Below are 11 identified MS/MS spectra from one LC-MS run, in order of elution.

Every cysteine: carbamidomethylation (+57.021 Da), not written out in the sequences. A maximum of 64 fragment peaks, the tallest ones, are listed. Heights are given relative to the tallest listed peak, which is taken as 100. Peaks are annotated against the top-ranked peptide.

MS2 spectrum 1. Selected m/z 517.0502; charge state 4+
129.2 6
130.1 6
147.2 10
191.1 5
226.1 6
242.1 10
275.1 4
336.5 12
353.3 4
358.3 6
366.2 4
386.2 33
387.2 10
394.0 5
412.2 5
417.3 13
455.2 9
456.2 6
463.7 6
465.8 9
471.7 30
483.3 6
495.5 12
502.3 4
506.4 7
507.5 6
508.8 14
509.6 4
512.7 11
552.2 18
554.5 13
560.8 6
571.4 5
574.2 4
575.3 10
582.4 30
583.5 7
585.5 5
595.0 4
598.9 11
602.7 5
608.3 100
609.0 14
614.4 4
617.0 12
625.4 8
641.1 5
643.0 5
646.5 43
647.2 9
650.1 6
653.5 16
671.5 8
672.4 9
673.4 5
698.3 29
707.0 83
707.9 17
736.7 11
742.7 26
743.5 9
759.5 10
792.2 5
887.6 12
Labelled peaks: [(147.2, "y1 +K"), (417.3, "y8²⁺"), (707.0, "y13²⁺"), (471.7, "y13³⁺"), (742.7, "y14²⁺ +A"), (495.5, "y14³⁺"), (792.2, "y15²⁺ +V"), (386.2, "b4"), (483.3, "b5 +P"), (242.1, "b5²⁺"), (582.4, "b6 +V"), (653.5, "b7 +A"), (617.0, "b12²⁺"), (552.2, "b16³⁺"), (585.5, "y11-H2O²⁺"), (508.8, "b10-H2O²⁺"), (358.3, "a4"), (512.7, "p-H2O⁴⁺"), (387.2, "b4 isotope"), (583.5, "b6 isotope")]
Candidate peptides:
- RGTAPVAPQRPTPPARPAPK (confidence 90%)
Molecular formula: C91H153N31O24
Bonds covered: 7 of 19
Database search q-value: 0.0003
Observed mass: 2064.172 Da
Order not shown by the fragments: R1-A4, P8-T12, P13-R16, P17-P19

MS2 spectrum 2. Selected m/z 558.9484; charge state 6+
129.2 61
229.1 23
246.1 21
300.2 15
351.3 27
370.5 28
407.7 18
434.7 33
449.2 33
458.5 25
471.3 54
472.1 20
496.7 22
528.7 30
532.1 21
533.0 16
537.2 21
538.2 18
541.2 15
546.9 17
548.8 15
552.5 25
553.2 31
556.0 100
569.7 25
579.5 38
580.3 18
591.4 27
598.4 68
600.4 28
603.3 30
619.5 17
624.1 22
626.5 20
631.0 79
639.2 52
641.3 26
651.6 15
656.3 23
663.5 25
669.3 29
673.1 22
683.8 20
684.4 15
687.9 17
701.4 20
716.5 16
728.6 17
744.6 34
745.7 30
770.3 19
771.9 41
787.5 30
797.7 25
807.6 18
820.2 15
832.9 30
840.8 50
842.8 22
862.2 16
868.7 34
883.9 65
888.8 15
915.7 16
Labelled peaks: [(471.3, "y4"), (600.4, "y5 +E"), (701.4, "y6 +T"), (351.3, "y6²⁺"), (771.9, "y14²⁺"), (807.6, "y15²⁺ +A"), (842.8, "y16²⁺ +A"), (598.4, "b6"), (669.3, "b7 +A"), (832.9, "b16²⁺"), (868.7, "b17²⁺ +A"), (579.5, "b17³⁺"), (840.8, "b25³⁺"), (684.4, "y6-NH3"), (129.2, "a1 or y1-H2O"), (472.1, "y4 isotope")]
Candidate peptides:
- RPGASEAKPVRGAEEEAASERPGGEETEARPK (confidence 90%)
Molecular formula: C137H226N46O52
Bonds covered: 9 of 31
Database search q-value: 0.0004
Observed mass: 3347.647 Da
Order not shown by the fragments: R1-E6, K8-E16, S19-E25, A29-K32

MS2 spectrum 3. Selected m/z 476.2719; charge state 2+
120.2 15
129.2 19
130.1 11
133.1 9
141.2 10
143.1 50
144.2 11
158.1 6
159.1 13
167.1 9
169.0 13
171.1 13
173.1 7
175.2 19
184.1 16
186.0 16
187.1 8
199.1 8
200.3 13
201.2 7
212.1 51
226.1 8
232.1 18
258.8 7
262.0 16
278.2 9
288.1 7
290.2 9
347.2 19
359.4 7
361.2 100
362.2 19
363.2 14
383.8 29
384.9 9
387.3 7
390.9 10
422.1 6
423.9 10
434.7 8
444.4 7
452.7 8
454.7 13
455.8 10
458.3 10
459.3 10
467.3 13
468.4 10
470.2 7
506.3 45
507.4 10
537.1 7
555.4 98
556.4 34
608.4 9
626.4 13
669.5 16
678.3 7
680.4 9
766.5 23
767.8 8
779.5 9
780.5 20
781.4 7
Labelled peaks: [(175.2, "y1 +R"), (288.1, "y2 +I"), (387.3, "y3 +V"), (458.3, "y4 +A"), (555.4, "y5 +P"), (278.2, "y5²⁺"), (669.5, "y6 +N"), (766.5, "y7 +P"), (383.8, "y7²⁺"), (186.0, "b2 +AN"), (467.3, "p-H2O²⁺"), (556.4, "y5 isotope")]
Candidate peptides:
- ANPNPAVIR (confidence 99%)
Molecular formula: C41H70N14O12
Bonds covered: 7 of 8
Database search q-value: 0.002
Observed mass: 950.529 Da
Order not shown by the fragments: A1-N2

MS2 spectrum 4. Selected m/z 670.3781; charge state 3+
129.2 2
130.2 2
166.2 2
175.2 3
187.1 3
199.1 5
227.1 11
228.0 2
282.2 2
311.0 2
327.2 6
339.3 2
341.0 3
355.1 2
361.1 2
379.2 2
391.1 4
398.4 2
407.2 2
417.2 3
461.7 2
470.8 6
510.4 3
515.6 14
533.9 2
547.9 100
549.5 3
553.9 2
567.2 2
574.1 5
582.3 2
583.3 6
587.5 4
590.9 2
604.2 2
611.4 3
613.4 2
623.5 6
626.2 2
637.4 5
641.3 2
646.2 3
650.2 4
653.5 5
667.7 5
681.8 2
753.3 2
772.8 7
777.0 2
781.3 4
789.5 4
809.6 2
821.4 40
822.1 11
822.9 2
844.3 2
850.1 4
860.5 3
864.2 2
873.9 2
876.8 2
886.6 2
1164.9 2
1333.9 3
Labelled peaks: [(175.2, "y1 +R"), (417.2, "y3 +IE"), (653.5, "y5 +HV"), (327.2, "y5²⁺"), (781.3, "y6 +K"), (1333.9, "y12"), (515.6, "y14³⁺ +PL"), (821.4, "y15²⁺ +P"), (547.9, "y15³⁺")]
Candidate peptides:
- AAPEPPLVAPGLDKHVIER (confidence 99%)
Molecular formula: C91H149N25O26
Bonds covered: 7 of 18
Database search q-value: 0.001
Observed mass: 2008.112 Da
Order not shown by the fragments: A1-E4, P6-L7, V8-D13, H15-V16, I17-E18

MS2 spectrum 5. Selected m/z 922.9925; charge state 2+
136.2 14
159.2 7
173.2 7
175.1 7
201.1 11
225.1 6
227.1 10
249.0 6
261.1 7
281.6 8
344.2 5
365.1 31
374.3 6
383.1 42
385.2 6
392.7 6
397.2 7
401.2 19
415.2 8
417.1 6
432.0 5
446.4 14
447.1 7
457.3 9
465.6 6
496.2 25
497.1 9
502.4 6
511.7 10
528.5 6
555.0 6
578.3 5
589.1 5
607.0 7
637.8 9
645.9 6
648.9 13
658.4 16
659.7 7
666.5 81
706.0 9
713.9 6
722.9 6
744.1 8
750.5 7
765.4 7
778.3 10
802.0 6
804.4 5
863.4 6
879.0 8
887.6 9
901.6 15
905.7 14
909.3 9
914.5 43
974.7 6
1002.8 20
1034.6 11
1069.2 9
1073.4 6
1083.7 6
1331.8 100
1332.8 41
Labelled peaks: [(175.1, "y1 +R"), (446.4, "y4 +ASL"), (658.4, "y6 +PD"), (887.6, "y8 +TK"), (1034.6, "y9 +F"), (1331.8, "y12 +PEA"), (666.5, "y12²⁺"), (201.1, "b2 +EA"), (401.2, "b4 +VT"), (713.9, "y13-H2O²⁺"), (383.1, "b4-H2O"), (496.2, "b5-H2O"), (173.2, "a2"), (914.5, "p-H2O²⁺"), (497.1, "b5-H2O isotope"), (1332.8, "y12 isotope")]
Candidate peptides:
- EAVTIPEAFTKPDASLR (confidence 99%)
Molecular formula: C82H133N21O27
Bonds covered: 8 of 16
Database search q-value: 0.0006
Observed mass: 1843.970 Da
Order not shown by the fragments: E1-A2, V3-T4, P6-A8, T10-K11, P12-D13, A14-L16

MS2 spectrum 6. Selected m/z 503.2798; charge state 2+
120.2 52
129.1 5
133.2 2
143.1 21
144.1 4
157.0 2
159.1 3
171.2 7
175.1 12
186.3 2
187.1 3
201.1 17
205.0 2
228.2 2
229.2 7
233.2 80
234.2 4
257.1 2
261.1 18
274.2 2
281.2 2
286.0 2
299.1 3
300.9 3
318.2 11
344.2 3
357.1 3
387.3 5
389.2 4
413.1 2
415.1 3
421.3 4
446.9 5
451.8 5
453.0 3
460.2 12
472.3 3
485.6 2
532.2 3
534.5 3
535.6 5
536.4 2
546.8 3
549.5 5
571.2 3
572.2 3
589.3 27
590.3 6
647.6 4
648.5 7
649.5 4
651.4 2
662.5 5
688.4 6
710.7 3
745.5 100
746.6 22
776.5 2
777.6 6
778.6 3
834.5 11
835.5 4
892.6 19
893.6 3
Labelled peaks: [(175.1, "y1 +R"), (274.2, "y2 +V"), (460.2, "y3 +W"), (589.3, "y4 +E"), (688.4, "y5 +V"), (745.5, "y6 +G"), (892.6, "y7 +F"), (261.1, "b2 +LF"), (318.2, "b3 +G"), (257.1, "y2-NH3"), (571.2, "y4-H2O"), (233.2, "a2"), (120.2, "imm(F)"), (159.1, "imm(W)"), (590.3, "y4 isotope"), (746.6, "y6 isotope"), (893.6, "y7 isotope")]
Candidate peptides:
- LFGVEWVR (confidence 99%)
Molecular formula: C49H72N12O11
Bonds covered: 7 of 7
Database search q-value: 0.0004
Observed mass: 1004.545 Da
Order not shown by the fragments: none

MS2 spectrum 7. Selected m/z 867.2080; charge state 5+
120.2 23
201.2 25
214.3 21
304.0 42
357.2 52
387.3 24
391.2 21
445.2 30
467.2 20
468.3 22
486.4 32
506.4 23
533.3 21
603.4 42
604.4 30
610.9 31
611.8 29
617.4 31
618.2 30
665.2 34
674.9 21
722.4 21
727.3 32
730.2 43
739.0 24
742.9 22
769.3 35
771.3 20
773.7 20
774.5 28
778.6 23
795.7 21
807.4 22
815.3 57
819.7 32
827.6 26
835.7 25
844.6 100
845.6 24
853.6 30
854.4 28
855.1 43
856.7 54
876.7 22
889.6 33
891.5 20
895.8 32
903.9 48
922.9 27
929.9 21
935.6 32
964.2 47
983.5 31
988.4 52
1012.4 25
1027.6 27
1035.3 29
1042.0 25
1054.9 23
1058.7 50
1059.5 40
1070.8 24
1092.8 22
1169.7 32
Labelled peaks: [(304.0, "y2 +ER"), (467.2, "y3 +Y"), (774.5, "y6 +LGH"), (889.6, "y7 +D"), (445.2, "y7²⁺"), (853.6, "y15²⁺"), (903.9, "y16²⁺ +T"), (1169.7, "y21²⁺"), (357.2, "b3 +KLD"), (617.4, "b5 +PY"), (844.6, "b7 +LN"), (1058.7, "b9 +VD"), (815.3, "b15²⁺"), (876.7, "b24³⁺"), (214.3, "a2"), (120.2, "imm(F)"), (845.6, "b7 isotope"), (1059.5, "b9 isotope")]
Candidate peptides:
- KLDPYLNVDPGTMSPTQHGEVFVTDDGAETDLDLGHYER (confidence 99%)
Molecular formula: C188H283N49O67S
Bonds covered: 12 of 38
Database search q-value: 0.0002
Observed mass: 4331.004 Da
Order not shown by the fragments: K1-D3, P4-Y5, L6-N7, V8-D9, P10-P15, T16-H18, G19-V23, D25-L32, L34-H36, E38-R39

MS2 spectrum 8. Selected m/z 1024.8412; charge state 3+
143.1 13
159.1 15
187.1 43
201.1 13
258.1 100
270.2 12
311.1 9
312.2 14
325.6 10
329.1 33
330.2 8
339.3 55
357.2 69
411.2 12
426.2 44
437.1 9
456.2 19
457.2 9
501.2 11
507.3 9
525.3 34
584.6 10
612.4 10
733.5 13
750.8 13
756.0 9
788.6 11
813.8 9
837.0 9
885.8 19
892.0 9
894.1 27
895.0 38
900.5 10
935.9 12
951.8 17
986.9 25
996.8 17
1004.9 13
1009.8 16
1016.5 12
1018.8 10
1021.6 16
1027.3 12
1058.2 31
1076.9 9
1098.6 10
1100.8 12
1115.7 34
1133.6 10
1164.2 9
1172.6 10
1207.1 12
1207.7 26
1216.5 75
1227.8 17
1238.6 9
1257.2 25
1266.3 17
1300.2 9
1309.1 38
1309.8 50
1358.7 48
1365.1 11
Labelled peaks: [(750.8, "y14²⁺"), (894.1, "y17²⁺ +GTQ"), (1058.2, "y21²⁺"), (1115.7, "y22²⁺ +D"), (1172.6, "y23²⁺ +N"), (1216.5, "y24²⁺ +S"), (1309.1, "y26²⁺ +SV"), (1358.7, "y27²⁺ +V"), (187.1, "b2 +SV"), (258.1, "b3 +A"), (357.2, "b4 +V"), (456.2, "b5 +V"), (1207.1, "y24-H2O²⁺"), (1300.2, "y26-H2O²⁺"), (339.3, "b4-H2O"), (525.3, "b6-H2O"), (1098.6, "b22-H2O²⁺"), (1018.8, "p-H2O³⁺")]
Candidate peptides:
- SVAVVSVSNDGSAIGTQWSCAHGDVASLIGK (confidence 90%)
Molecular formula: C130H210N38O46S
Bonds covered: 10 of 30
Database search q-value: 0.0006
Observed mass: 3071.502 Da
Order not shown by the fragments: S1-V2, S6-V7, G11-I14, G15-Q17, W18-K31

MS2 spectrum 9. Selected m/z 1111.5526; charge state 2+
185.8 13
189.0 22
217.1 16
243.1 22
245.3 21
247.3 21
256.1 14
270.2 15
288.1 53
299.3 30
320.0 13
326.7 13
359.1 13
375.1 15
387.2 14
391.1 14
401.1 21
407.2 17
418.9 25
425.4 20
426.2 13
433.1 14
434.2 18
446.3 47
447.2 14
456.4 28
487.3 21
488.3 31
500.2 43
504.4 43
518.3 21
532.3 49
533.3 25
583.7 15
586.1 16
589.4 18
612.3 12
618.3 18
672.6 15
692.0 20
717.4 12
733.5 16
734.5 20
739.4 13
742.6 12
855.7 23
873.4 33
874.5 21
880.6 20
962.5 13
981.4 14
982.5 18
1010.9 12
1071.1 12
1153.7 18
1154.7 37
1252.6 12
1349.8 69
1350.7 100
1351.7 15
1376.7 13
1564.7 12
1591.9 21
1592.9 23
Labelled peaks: [(288.1, "y2 +LR"), (375.1, "y3 +S"), (446.3, "y4 +A"), (618.3, "y6 +GD"), (733.5, "y7 +D"), (880.6, "y8 +F"), (981.4, "y9 +T"), (1252.6, "y12 +VTA"), (1349.8, "y13 +P"), (739.4, "y14²⁺ +Q"), (1591.9, "y16 +GG"), (245.3, "b2 +LM"), (433.1, "b4 +MG"), (532.3, "b5 +V"), (873.4, "b9"), (270.2, "y2-H2O"), (217.1, "a2"), (504.4, "a5"), (717.4, "a8"), (447.2, "y4 isotope"), (874.5, "b9 isotope"), (1592.9, "y16 isotope")]
Candidate peptides:
- LMMGVVGGQPVTATFDGDASLR (confidence 99%)
Molecular formula: C95H156N26O31S2
Bonds covered: 14 of 21
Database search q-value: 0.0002
Observed mass: 2221.091 Da
Order not shown by the fragments: L1-M2, M3-G4, V11-A13, G17-D18, L21-R22

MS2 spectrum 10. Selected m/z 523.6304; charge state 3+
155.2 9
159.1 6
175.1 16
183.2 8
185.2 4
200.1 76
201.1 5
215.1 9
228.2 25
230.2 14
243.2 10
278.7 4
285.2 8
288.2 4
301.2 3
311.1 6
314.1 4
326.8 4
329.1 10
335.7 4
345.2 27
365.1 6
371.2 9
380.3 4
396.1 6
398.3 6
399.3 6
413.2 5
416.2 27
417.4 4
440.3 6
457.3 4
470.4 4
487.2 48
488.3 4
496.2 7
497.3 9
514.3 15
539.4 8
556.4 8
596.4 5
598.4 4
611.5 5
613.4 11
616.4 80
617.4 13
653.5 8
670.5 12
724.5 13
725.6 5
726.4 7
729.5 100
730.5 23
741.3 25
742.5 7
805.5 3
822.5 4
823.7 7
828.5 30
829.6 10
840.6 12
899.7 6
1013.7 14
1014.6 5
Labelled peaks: [(175.1, "y1 +R"), (288.2, "y2 +L"), (345.2, "y3 +G"), (416.2, "y4 +A"), (487.2, "y5 +A"), (616.4, "y6 +E"), (729.5, "y7 +I"), (828.5, "y8 +V"), (899.7, "y9 +A"), (1013.7, "y10 +N"), (228.2, "b2 +NI"), (329.1, "b3 +T"), (457.3, "b5 +GA"), (556.4, "b6 +V"), (670.5, "b7 +N"), (741.3, "b8 +A"), (371.2, "b8²⁺"), (840.6, "b9 +V"), (398.3, "y4-H2O"), (470.4, "y5-NH3"), (598.4, "y6-H2O"), (311.1, "b3-H2O"), (440.3, "b5-NH3"), (539.4, "b6-NH3"), (653.5, "b7-NH3"), (822.5, "b9-H2O"), (200.1, "a2"), (301.2, "a3"), (417.4, "y4 isotope"), (488.3, "y5 isotope"), (617.4, "y6 isotope"), (730.5, "y7 isotope"), (742.5, "b8 isotope"), (829.6, "y8 isotope"), (1014.6, "y10 isotope")]
Candidate peptides:
- NITGAVNAVIEAAGLR (confidence 99%)
Molecular formula: C67H117N21O22
Bonds covered: 13 of 15
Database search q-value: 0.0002
Observed mass: 1567.869 Da
Order not shown by the fragments: N1-I2, G4-A5

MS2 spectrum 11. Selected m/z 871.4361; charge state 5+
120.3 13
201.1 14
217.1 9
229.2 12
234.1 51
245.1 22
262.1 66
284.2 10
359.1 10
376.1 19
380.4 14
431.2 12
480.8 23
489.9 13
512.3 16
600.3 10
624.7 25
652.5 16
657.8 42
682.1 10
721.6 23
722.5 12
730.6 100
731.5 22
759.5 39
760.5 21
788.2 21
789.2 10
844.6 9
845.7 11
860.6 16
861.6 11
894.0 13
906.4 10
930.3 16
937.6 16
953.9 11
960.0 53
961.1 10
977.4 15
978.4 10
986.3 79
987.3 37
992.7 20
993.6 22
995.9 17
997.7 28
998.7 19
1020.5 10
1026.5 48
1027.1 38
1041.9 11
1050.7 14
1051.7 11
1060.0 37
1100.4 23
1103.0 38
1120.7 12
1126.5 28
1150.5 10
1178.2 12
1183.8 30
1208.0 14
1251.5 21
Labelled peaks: [(759.5, "y7"), (380.4, "y7²⁺"), (860.6, "y8 +T"), (997.7, "y9 +H"), (624.7, "y11²⁺ +HI"), (682.1, "y12²⁺ +D"), (730.6, "y13²⁺ +P"), (844.6, "y15²⁺ +ID"), (937.6, "y17²⁺ +GE"), (986.3, "y18²⁺ +P"), (1050.7, "y19²⁺ +E"), (1100.4, "y20²⁺ +V"), (992.7, "y27³⁺"), (1026.5, "y28³⁺ +T"), (262.1, "b2 +NF"), (376.1, "b3 +N"), (245.1, "b2-NH3"), (234.1, "a2"), (788.2, "y14²⁺ or b7-H2O"), (120.3, "imm(F)"), (760.5, "y7 isotope"), (861.6, "y8 isotope"), (998.7, "y9 isotope")]
Candidate peptides:
- NFNPMMATAAEVTVAQVEHLVEPGEIDPDHIHTPGIFIGR (confidence 90%)
Molecular formula: C193H298N52O59S2
Bonds covered: 15 of 39
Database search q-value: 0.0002
Observed mass: 4352.144 Da
Order not shown by the fragments: N1-F2, P4-V12, V14-L20, G24-E25, I26-D27, H30-I31, P34-R40

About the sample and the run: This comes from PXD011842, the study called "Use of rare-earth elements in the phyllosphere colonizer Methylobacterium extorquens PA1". Species: Methylorubrum extorquens PA1. Conditions of this sample: strain: PA1; material: bacterial cells. Proteins were subjected to digestion with trypsin. Fragment spectra were generated by HCD and measured on Orbitrap Fusion. The fragment scans are low resolution (about ±0.5 m/z).